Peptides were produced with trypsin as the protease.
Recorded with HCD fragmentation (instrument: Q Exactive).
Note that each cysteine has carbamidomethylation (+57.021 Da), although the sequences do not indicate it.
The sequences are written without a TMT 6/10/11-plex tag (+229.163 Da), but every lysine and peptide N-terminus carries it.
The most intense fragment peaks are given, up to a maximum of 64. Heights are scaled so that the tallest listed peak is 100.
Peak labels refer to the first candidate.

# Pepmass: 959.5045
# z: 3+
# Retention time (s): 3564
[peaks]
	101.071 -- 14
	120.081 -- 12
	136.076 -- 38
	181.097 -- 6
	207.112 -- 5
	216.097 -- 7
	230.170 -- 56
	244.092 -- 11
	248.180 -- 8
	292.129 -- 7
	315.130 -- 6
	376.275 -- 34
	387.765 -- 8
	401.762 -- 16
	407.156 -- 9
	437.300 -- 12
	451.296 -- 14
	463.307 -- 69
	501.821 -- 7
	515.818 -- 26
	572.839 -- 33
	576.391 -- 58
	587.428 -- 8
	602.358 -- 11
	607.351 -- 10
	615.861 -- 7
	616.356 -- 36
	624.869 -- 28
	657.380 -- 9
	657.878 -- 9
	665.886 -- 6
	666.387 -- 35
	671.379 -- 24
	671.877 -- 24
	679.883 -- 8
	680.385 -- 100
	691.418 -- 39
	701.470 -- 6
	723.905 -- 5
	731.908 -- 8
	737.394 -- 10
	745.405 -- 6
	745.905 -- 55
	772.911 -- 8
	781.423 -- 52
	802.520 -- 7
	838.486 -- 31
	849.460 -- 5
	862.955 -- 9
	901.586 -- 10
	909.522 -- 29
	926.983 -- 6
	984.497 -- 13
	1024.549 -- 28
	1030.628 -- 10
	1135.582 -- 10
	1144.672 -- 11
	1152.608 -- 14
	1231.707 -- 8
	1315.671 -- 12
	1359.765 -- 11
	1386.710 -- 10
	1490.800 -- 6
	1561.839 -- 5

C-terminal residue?
Lysine (K).

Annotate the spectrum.
376.275 y1, 463.307 y2, 576.391 y3, 691.418 y4, 838.486 y5, 909.522 y6, 1024.549 y7, 1152.608 y8, 1315.671 y9, 1386.710 y10, 587.428 b1, 701.470 b2, 802.520 b3, 401.762 b3 2+, 901.586 b4, 451.296 b4 2+, 1030.628 b5, 515.818 b5 2+, 1144.672 b6, 572.839 b6 2+, 1231.707 b7, 616.356 b7 2+, 1359.765 b8, 680.385 b8 2+, 1490.800 b9, 745.905 b9 2+, 1561.839 b10, 781.423 b10 2+, 862.955 b11 2+, 926.983 b12 2+, 984.497 b13 2+, 1135.582 y8-NH3, 607.351 b7-H2O 2+, 671.379 b8-H2O 2+, 671.877 b8-NH3 2+, 737.394 b9-NH3 2+, 772.911 b10-NH3 2+, 216.097 int. NT, 244.092 int. EN, 292.129 int. YQ, 315.130 int. QDA, 407.156 int. YQD, 101.071 immonium Q, 120.081 immonium F, 136.076 immonium Y, 230.170 intact tag

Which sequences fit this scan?
KNTVENSQMAYQDAFDISK 0.99

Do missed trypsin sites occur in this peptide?
No cut occurred after K1, so the count is 1.

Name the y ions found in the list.
y1, y2, y3, y4, y5, y6, y7, y8, y9 and y10.

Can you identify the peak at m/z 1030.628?
Ion b5 is the peak at m/z 1030.628: the first 5 residues (KNTVE), charge 1+.